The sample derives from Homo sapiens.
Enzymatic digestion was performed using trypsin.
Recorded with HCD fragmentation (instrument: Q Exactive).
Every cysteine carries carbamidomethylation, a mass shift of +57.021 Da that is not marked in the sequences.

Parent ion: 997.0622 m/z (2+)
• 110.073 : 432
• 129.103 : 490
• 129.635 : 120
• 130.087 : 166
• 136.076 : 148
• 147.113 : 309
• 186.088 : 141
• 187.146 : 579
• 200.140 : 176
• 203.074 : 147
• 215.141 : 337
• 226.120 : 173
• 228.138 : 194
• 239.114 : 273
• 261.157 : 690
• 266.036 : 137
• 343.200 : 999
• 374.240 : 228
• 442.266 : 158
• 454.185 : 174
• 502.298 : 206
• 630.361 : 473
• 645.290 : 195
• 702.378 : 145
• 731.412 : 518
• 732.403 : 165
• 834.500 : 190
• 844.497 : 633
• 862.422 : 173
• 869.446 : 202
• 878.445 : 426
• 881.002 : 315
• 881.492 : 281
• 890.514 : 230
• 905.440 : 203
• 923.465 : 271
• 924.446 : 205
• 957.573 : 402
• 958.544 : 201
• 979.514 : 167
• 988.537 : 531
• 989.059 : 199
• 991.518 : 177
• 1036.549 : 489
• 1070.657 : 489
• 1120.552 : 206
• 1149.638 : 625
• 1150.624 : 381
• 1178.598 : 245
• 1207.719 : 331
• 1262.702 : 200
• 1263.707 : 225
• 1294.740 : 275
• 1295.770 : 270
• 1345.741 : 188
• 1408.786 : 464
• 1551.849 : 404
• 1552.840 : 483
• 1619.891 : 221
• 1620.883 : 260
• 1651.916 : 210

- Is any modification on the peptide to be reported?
  Yes, this peptide has methylation on E5.

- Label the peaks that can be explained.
  147.113: y1 +K, 261.157: y2 +N, 374.240: y3 +L, 502.298: y5 +GA, 630.361: y7 +GA, 731.412: y8 +T, 844.497: y9 +L, 957.573: y10 +I, 1070.657: y11 +L, 1207.719: y12 +H, 1294.740: y13 +S, 1408.786: y14 +N, 1551.849: y15 +E(me), 215.141: b2 +TI, 343.200: b3 +Q, 442.266: b4 +V, 923.465: b8, 1036.549: b9 +L, 1149.638: b10 +I, 1262.702: b11 +L, 1619.891: b16, 129.103: y1-H2O, 130.087: y1-NH3, 881.002: y17-H2O(2+), 881.492: y17-NH3(2+), 905.440: b8-H2O, 1345.741: b12-H2O, 702.378: b13-NH3(2+), 187.146: a2, 988.537: prec-NH3(2+), 186.088: int. GAG, 200.140: int. QV-CO, 228.138: int. QV, 110.073: immonium H, 1263.707: b11 M+1, 1552.840: y15 M+1, 1620.883: b16 M+1

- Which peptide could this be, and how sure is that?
  TIQVE(me)NSHLILTGAGALNK, strong, 90%

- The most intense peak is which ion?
  For m/z 343.200, the assignment is b3: the first 3 residues (TIQ), charge 1+.